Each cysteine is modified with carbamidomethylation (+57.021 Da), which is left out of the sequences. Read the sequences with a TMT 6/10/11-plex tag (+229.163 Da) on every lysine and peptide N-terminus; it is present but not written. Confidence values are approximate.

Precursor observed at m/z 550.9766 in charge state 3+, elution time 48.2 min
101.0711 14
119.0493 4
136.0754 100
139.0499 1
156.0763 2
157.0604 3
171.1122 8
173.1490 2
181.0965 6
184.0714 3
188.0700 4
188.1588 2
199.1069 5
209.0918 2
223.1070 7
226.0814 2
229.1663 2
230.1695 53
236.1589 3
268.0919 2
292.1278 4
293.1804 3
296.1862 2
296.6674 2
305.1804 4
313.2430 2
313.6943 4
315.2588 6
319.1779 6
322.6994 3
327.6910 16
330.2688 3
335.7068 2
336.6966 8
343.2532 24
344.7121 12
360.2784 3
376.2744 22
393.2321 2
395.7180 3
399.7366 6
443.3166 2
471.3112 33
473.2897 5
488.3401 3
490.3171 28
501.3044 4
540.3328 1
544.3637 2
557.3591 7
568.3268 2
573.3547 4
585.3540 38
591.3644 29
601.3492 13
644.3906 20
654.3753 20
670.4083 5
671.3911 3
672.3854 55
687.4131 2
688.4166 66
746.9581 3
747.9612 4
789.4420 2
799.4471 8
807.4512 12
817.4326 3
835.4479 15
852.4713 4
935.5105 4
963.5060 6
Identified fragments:
m/z 376.2744: y_1
m/z 490.3171: y_2
m/z 591.3644: y_3
m/z 296.1862: y_3++
m/z 688.4166: y_4
m/z 344.7121: y_4++
m/z 343.2532: b_1
m/z 471.3112: b_2
m/z 585.3540: b_3
m/z 672.3854: b_4
m/z 835.4479: b_5
m/z 963.5060: b_6
m/z 473.2897: y_2-NH3
m/z 573.3547: y_3-H2O
m/z 670.4083: y_4-H2O
m/z 671.3911: y_4-NH3
m/z 335.7068: y_4-H2O++
m/z 799.4471: y_5-NH3
m/z 399.7366: y_5-H2O++
m/z 568.3268: b_3-NH3
m/z 654.3753: b_4-H2O
m/z 817.4326: b_5-H2O
m/z 315.2588: a_1
m/z 443.3166: a_2
m/z 557.3591: a_3
m/z 644.3906: a_4
m/z 807.4512: a_5
m/z 935.5105: a_6
m/z 171.1122: internal-PT-CO
m/z 181.0965: internal-PT-H2O
m/z 199.1069: internal-PT
m/z 292.1278: internal-YQ
m/z 101.0711: imm. Q
m/z 136.0754: imm. Y
m/z 230.1695: tag ion
Best hit: LQNSYQPTNK (99%)
Error: -3.8 ppm | Intensity explained: 82% | Backbone bonds with an ion: 9 of 9 | Organism: Mus musculus | Precursor neutral mass: 1649.908 Da | Order taken from the database: none

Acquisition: The sample was obtained from Mus musculus. Conditions of this sample: material: CD4+ T cell blasts; extract: streptavidin affinity purification; mixed: p110δ-AviTag vs control pull-down, unstimulated vs TCR-stimulated. Digested with trypsin. Spectra were recorded on Q Exactive Plus using HCD fragmentation.